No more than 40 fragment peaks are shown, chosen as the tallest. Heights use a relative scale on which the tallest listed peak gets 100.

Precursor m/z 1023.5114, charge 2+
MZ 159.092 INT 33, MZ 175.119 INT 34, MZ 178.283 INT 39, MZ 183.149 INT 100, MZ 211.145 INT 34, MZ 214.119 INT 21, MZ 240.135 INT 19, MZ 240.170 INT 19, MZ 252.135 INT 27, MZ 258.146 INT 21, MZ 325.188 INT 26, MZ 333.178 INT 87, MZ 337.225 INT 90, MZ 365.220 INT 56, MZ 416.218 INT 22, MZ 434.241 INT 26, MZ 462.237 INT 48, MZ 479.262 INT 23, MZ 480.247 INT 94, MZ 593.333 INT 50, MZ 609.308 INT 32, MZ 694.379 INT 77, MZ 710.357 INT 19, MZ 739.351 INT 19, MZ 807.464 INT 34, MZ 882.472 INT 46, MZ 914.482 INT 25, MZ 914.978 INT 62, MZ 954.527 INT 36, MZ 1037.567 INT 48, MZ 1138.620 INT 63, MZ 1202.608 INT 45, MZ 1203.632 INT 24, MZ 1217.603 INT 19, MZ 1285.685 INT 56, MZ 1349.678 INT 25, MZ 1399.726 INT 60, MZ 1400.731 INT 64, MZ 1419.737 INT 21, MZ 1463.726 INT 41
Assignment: MSPGPINFTM(ox)FLTLFGEK, very high
Modified residues: oxidation on M10; Chemical formula: C95H144N20O26S2; Error: +3.9 ppm; Intensity explained: 62%; Bonds covered: 10 of 17; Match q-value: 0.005; Measured neutral mass: 2045.008 Da
Peak annotations:
MZ 159.092 INT 33 ?, MZ 175.119 INT 34 ?, MZ 178.283 INT 39 ?, MZ 183.149 INT 100 ?, MZ 211.145 INT 34 ?, MZ 214.119 INT 21 ?, MZ 240.135 INT 19 ?, MZ 240.170 INT 19 ?, MZ 252.135 INT 27 int PGP, MZ 258.146 INT 21 y2-18, MZ 325.188 INT 26 int PIN, MZ 333.178 INT 87 y3, MZ 337.225 INT 90 ?, MZ 365.220 INT 56 int PGPI, MZ 416.218 INT 22 ?, MZ 434.241 INT 26 ?, MZ 462.237 INT 48 y4-18, MZ 479.262 INT 23 int PGPIN, MZ 480.247 INT 94 y4, MZ 593.333 INT 50 y5, MZ 609.308 INT 32 ?, MZ 694.379 INT 77 y6, MZ 710.357 INT 19 ?, MZ 739.351 INT 19 ?, MZ 807.464 INT 34 y7, MZ 882.472 INT 46 y16-64^2+, MZ 914.482 INT 25 y16^2+, MZ 914.978 INT 62 ?, MZ 954.527 INT 36 y8, MZ 1037.567 INT 48 y9-64, MZ 1138.620 INT 63 y10-64, MZ 1202.608 INT 45 y10, MZ 1203.632 INT 24 ?, MZ 1217.603 INT 19 ?, MZ 1285.685 INT 56 y11-64, MZ 1349.678 INT 25 y11, MZ 1399.726 INT 60 y12-64, MZ 1400.731 INT 64 y12-64 M+1, MZ 1419.737 INT 21 ?, MZ 1463.726 INT 41 y12

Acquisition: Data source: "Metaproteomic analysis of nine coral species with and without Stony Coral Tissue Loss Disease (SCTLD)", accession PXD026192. Recorded for this sample: organism: Pseudodiploria strigosa; material: coral nubbin (tissue with skeleton). Cleavage enzyme: trypsin. These spectra were measured on Orbitrap Fusion Lumos.